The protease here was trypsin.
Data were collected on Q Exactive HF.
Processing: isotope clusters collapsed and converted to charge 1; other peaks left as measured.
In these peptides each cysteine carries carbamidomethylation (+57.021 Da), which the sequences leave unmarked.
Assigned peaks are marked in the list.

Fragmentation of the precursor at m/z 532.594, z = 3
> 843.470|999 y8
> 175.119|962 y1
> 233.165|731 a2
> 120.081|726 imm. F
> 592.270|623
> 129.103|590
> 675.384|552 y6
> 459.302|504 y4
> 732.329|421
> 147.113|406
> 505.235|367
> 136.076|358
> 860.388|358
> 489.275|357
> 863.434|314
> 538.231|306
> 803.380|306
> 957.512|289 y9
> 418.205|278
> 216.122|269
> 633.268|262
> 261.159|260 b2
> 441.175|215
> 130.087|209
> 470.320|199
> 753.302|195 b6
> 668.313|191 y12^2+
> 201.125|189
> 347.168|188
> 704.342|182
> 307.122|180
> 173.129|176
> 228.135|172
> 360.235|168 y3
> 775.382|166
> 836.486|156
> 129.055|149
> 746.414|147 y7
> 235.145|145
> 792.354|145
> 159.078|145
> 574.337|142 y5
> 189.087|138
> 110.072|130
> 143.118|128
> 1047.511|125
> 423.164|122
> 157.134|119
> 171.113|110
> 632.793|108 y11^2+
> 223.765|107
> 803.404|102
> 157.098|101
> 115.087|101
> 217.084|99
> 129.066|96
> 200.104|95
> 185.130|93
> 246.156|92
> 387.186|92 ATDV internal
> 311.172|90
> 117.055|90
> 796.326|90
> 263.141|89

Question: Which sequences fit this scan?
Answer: {"IFACM[Oxidation]NPATDVGKR": 0.99}